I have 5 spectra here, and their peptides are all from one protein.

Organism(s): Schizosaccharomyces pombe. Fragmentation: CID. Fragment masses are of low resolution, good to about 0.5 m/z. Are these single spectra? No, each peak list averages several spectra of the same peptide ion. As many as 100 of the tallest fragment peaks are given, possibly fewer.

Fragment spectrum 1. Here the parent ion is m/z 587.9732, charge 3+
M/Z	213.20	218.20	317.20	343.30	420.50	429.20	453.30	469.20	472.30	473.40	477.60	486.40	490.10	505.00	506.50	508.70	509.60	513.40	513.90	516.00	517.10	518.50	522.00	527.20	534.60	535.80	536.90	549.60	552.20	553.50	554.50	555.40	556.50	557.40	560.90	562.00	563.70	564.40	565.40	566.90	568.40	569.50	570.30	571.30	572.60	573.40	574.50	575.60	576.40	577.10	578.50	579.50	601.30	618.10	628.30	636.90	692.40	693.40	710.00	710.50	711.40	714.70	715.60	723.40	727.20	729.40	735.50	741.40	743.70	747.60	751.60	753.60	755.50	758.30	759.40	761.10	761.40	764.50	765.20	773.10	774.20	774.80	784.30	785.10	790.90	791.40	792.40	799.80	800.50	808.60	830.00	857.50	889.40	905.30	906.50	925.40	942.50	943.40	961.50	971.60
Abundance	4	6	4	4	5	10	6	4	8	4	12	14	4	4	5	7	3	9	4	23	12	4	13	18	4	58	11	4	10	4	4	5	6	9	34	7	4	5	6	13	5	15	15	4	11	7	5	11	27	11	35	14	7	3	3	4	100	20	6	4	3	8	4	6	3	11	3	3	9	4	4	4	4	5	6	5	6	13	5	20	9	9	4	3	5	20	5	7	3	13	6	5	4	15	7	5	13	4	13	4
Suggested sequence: KLTEEQQNVDM(ox)LVAK
Confidence: confident, 99%
Alternatives: none close
Peak annotations: [(218.20, "y2"), (317.20, "y3"), (343.30, "b3"), (429.20, "b7 2+"), (472.30, "b4"), (486.40, "b8 2+"), (535.80, "b9 2+"), (577.10, "y5"), (601.30, "b5"), (692.40, "y6"), (693.40, "y6 isotope"), (729.40, "b6"), (773.10, "b13 2+"), (791.40, "y7"), (792.40, "y7 isotope"), (808.60, "b14 2+ or y14-H2O 2+"), (857.50, "b7"), (905.30, "y8"), (971.60, "b8")]

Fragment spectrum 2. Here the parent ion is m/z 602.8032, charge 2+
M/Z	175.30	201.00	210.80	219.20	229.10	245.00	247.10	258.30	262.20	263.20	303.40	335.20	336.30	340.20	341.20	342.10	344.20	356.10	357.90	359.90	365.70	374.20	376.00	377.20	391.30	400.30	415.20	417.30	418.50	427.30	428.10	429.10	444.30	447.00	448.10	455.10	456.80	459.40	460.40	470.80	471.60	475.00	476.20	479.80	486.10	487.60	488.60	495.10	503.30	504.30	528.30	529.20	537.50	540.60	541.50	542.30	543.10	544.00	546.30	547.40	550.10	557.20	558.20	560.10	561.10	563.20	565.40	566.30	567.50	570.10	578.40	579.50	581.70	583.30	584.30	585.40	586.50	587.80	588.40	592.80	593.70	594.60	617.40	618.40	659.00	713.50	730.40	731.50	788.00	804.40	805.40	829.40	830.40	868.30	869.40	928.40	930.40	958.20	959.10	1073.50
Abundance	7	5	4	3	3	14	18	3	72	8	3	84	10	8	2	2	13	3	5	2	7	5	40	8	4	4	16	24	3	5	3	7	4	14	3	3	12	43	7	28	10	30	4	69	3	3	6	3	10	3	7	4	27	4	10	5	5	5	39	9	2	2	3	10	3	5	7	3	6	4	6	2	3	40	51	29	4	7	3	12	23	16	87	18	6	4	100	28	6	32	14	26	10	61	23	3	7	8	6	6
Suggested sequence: MDEVLAENKR
Confidence: confident, 99%
Alternatives: none close
Peak annotations: [(175.30, "y1"), (219.20, "a2"), (229.10, "b2-H2O"), (247.10, "b2"), (303.40, "y2"), (376.00, "b3"), (400.30, "y3-NH3"), (415.20, "y7 2+"), (417.30, "y3"), (475.00, "b4"), (479.80, "y8 2+"), (537.50, "y9 2+"), (546.30, "y4"), (547.40, "y4 isotope"), (588.40, "b5"), (593.70, "prec-H2O 2+"), (617.40, "y5"), (618.40, "y5 isotope"), (730.40, "y6"), (731.50, "y6 isotope"), (829.40, "y7"), (830.40, "y7 isotope"), (1073.50, "y9")]

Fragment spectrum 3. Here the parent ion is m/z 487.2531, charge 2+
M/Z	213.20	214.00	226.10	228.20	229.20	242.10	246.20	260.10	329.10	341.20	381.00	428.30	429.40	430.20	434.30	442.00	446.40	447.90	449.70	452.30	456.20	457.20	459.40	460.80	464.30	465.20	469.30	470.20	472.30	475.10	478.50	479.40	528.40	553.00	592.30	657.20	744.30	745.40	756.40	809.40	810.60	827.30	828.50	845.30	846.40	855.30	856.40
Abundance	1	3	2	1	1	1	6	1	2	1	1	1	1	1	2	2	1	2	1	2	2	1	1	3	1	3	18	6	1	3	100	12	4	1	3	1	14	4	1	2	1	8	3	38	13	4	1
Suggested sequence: KTSEFYAK
Confidence: confident, 99%
Alternatives: none close
Peak annotations: [(329.10, "y5 2+"), (478.50, "prec-H2O 2+"), (528.40, "y4"), (744.30, "y6"), (745.40, "y6 isotope"), (809.40, "b7-H2O"), (810.60, "b7-H2O isotope"), (827.30, "b7"), (845.30, "y7"), (846.40, "y7 isotope")]

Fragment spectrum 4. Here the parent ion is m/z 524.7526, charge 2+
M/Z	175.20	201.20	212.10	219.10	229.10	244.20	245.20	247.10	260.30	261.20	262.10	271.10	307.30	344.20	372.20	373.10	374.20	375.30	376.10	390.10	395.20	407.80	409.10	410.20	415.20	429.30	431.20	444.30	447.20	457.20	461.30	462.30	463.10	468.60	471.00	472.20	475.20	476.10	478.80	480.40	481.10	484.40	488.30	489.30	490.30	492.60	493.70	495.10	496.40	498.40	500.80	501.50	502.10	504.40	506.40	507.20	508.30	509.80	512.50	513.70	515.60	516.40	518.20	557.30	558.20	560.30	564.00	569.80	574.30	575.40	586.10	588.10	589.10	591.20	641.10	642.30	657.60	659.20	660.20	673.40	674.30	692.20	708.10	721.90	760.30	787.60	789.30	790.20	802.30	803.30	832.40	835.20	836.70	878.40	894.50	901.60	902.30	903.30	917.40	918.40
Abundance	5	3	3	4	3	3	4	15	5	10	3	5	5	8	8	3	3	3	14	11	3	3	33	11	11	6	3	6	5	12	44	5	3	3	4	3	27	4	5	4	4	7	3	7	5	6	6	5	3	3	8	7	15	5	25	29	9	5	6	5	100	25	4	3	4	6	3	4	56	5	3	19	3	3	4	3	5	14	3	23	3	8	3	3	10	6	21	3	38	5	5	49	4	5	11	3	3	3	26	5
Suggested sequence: MDEVLAENK
Confidence: confident, 99%
Alternatives: none close
Peak annotations: [(219.10, "a2"), (229.10, "b2-H2O"), (247.10, "b2"), (261.20, "y2"), (376.10, "b3"), (390.10, "y3"), (457.20, "b4-H2O"), (461.30, "y4"), (462.30, "y4 isotope"), (475.20, "b4"), (476.10, "b4 isotope"), (515.60, "prec-H2O 2+"), (574.30, "y5"), (575.40, "y5 isotope"), (588.10, "b5"), (589.10, "b5 isotope"), (659.20, "b6"), (660.20, "b6 isotope"), (673.40, "y6"), (674.30, "y6 isotope"), (760.30, "a7"), (802.30, "y7"), (803.30, "y7 isotope"), (902.30, "b8"), (917.40, "y8"), (918.40, "y8 isotope")]

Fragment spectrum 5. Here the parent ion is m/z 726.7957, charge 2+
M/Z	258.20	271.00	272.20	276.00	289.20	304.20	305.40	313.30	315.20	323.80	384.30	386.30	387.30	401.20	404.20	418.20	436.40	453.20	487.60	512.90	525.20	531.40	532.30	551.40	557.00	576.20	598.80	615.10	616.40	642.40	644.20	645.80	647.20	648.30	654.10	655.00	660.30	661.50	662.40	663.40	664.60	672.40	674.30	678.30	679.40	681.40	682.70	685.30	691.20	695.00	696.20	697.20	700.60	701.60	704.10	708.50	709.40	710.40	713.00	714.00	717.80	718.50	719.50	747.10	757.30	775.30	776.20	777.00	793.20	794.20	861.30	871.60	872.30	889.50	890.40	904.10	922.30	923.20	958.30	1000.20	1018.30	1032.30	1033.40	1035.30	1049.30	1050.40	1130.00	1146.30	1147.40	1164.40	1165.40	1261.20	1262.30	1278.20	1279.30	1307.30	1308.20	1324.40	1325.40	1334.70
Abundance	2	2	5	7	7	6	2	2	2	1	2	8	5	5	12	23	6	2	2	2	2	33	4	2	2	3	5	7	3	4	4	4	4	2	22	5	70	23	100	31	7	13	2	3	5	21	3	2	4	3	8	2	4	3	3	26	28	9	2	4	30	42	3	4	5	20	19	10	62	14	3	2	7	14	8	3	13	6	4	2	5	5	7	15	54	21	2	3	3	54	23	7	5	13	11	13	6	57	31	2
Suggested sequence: KC(cam)DC(cam)NDEINER
Confidence: confident, 99%
Alternatives: none close
Peak annotations: [(271.00, "b2-H2O"), (272.20, "b2-NH3"), (289.20, "b2"), (304.20, "y2"), (401.20, "y3-NH3"), (404.20, "b3"), (418.20, "y3"), (531.40, "y4"), (532.30, "y4 isotope"), (660.30, "y5"), (678.30, "b5"), (717.80, "prec-H2O 2+"), (757.30, "y6-H2O"), (775.30, "y6"), (793.20, "b6"), (794.20, "b6 isotope"), (872.30, "y7-NH3"), (889.50, "y7"), (890.40, "y7 isotope"), (922.30, "b7"), (923.20, "b7 isotope"), (1018.30, "b8-NH3"), (1032.30, "y8-NH3"), (1035.30, "b8"), (1049.30, "y8"), (1050.40, "y8 isotope"), (1146.30, "y9-H2O"), (1147.40, "y9-NH3"), (1164.40, "y9"), (1165.40, "y9 isotope"), (1324.40, "y10"), (1325.40, "y10 isotope")]

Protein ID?
Switch-activating protein 1 (sap1, P40847).

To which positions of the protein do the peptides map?
KTSEFYAK (55-62), KCDCNDEINER (139-149), KLTEEQQNVDMLVAK (152-166), MDEVLAENK (188-196), MDEVLAENKR (188-197).

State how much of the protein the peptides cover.
Coverage 17% (44/254 residues).